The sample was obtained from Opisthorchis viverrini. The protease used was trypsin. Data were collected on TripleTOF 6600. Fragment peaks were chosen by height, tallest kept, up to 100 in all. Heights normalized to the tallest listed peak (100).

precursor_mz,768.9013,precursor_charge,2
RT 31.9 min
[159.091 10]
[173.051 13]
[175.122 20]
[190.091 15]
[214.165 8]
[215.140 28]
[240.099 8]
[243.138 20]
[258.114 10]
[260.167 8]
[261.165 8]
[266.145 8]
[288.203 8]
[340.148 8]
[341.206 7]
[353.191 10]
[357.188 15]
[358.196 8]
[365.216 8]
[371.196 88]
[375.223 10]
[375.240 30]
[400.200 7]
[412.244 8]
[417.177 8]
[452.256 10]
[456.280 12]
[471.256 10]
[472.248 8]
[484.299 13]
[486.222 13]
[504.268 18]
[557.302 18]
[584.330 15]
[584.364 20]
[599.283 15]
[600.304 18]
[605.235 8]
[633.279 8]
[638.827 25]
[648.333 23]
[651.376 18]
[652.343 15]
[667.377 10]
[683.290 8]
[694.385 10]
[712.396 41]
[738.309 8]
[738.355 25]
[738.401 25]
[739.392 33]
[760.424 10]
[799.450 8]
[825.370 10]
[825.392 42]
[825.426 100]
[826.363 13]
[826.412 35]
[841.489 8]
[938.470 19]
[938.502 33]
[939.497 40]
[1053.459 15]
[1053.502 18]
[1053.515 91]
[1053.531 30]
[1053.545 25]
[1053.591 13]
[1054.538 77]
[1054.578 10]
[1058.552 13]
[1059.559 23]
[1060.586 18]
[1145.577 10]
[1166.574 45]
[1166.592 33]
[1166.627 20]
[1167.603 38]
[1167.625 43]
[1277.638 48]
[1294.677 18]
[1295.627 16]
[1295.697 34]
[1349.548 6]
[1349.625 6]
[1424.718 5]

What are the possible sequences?
- LEQLDLSSFESIR: 0.99

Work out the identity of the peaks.
175.122 -> y1; 215.140 -> a2; 243.138 -> b2; 288.203 -> y2; 353.191 -> b3-H2O; 358.196 -> y3-NH3; 371.196 -> b3; 375.240 -> y3; 456.280 -> a4; 484.299 -> b4; 486.222 -> int EQLD; 504.268 -> y4; 599.283 -> b5; 638.827 -> y11-H2O^2; 651.376 -> y5; 694.385 -> b6-H2O; 712.396 -> b6; 738.355 -> y6; 799.450 -> b7; 825.426 -> y7; 938.502 -> y8; 1053.515 -> y9; 1145.577 -> b10-NH3; 1166.592 -> y10; 1167.603 -> y10 iso1; 1277.638 -> y11-NH3; 1294.677 -> y11

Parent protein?
Oxidoreductase, short chain dehydrogenase/reductase family protein (T265_03704, A0A074ZVB2), residues 120 to 132 (shared; other genes: 1).

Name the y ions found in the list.
y1, y2, y3, y4, y5, y6, y7, y8, y9, y10 and y11.

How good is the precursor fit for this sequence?
Computed m/z 768.8988, giving +3.2 ppm error.

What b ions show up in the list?
b2, b3, b4, b5, b6 and b7.